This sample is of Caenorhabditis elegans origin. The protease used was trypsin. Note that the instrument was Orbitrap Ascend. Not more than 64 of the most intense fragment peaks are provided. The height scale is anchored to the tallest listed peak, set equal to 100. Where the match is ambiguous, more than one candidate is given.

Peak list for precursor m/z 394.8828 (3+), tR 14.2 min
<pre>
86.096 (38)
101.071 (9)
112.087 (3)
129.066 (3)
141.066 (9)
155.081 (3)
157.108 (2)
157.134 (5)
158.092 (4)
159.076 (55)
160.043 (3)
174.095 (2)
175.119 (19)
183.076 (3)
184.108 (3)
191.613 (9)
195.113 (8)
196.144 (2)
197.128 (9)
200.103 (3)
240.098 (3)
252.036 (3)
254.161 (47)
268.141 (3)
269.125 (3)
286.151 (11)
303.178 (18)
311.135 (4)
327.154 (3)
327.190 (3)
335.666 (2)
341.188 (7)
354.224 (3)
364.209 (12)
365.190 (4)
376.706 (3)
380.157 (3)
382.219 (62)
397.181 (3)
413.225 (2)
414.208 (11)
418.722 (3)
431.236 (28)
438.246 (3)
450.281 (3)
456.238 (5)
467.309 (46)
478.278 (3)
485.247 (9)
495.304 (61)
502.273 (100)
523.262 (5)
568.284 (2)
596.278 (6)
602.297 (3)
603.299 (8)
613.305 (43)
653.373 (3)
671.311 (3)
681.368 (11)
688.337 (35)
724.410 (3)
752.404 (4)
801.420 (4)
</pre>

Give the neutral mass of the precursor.
1181.627 Da, calculated as (m/z − 1.00728) × 3.

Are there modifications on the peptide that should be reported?
Yes: carbamidomethylation on E5.

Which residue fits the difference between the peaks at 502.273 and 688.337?
The spacing of 186.064 matches glutamate (E) with carbamidomethylation, whose residue mass is 186.064.

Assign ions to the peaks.
175.12 y(1) +R; 303.18 y(2) +Q; 431.24 y(3) +Q; 502.27 y(4) +A; 688.34 y(5) +E[+57.0215]; 801.42 y(6) +I; 254.16 b(2) +RP; 382.22 b(3) +Q; 191.61 b(3) 2+; 495.30 b(4) +I; 681.37 b(5) +E[+57.0215]; 341.19 b(5) 2+; 752.40 b(6) +A; 376.71 b(6) 2+; 157.11 y(1)-H2O; 158.09 y(1)-NH3; 286.15 y(2)-NH3; 413.23 y(3)-H2O; 414.21 y(3)-NH3; 485.25 y(4)-NH3; 671.31 y(5)-NH3; 335.67 y(5)-H2O 2+; 456.24 y(7)-H2O 2+; 364.21 b(3)-H2O; 365.19 b(3)-NH3; 478.28 b(4)-NH3; 354.22 a(3); 467.31 a(4); 653.37 a(5); 724.41 a(6); 200.10 internal AQ; 86.10 imm. L/I; 101.07 imm. Q; 112.09 imm. R-NH3

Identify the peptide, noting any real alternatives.
RPQIE[+57.0215]AQQR 0.90

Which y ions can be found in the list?
y1, y2, y3, y4, y5 and y6.

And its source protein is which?
Mitotic chromosome and X-chromosome-associated protein mix-1 (mix-1, Q09591), residues 700 to 708.

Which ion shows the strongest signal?
The ion at m/z 502.273 is y(4), corresponding to the last 4 residues (AQQR), charge 1+.

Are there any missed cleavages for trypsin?
Zero missed sites.